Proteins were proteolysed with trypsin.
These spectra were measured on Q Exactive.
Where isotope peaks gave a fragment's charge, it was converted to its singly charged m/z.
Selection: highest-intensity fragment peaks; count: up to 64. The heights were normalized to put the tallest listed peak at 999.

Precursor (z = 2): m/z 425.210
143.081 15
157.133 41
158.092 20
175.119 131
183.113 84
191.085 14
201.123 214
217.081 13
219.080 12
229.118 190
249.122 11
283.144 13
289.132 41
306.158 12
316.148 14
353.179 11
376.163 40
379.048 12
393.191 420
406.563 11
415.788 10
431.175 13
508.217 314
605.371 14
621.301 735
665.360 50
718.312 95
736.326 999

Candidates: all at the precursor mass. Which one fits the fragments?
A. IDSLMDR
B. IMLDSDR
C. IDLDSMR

C
Count the b and y ions that match: 5 for A, 2 for B and 7 for C.

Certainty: firm, 99%
Marked peaks: 158.092 (y1-NH3), 175.119 (y1), 191.085 (internal SM-CO), 201.123 (a2), 219.080 (internal SM), 229.118 (b2), 289.132 (y2-NH3), 306.158 (y2), 316.148 (internal LDS), 376.163 (y3-NH3), 393.191 (y3), 431.175 (internal DLDS), 508.217 (y4), 621.301 (y5), 718.312 (y6-H2O), 736.326 (y6)